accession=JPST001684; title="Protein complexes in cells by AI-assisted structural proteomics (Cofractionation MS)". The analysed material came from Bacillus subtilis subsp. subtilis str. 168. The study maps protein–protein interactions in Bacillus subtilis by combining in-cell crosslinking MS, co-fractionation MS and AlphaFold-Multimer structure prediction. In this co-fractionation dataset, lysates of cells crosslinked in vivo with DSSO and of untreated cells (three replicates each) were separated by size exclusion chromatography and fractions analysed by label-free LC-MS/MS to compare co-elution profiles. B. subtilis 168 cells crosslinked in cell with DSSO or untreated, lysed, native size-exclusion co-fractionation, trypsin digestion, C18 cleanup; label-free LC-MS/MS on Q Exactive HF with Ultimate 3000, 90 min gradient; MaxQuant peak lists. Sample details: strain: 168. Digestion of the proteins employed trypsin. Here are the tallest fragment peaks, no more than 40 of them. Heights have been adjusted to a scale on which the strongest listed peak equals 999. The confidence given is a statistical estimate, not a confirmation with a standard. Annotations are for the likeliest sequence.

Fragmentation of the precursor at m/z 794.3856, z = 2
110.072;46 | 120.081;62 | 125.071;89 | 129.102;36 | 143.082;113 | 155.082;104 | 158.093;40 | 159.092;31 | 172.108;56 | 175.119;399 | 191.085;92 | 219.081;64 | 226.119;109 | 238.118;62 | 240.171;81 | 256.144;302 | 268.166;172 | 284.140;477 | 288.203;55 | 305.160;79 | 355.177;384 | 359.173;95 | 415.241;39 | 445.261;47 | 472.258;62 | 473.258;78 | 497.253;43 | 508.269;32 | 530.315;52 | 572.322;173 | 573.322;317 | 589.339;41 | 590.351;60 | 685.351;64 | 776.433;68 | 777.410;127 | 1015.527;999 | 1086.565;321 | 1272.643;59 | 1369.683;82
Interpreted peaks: y1 +R 175.119 | y2 +L 288.203 | y8 1015.527 | y8^2+ 508.269 | y9 +A 1086.565 | y10 +W 1272.643 | y11^2+ +P 685.351 | b2 +SM 219.081 | y1-NH3 158.093 | a2 191.085 | internal PWA 355.177 | imm W 159.092
Best hit: SMPWAPQIMEELR (confidence 0.99)
Monoisotopic mass: 1586.7585 Da; Bond coverage: 6 of 12; Protein's organism: Bacillus subtilis; Stretches of unproven order: S1-M2, P6-E11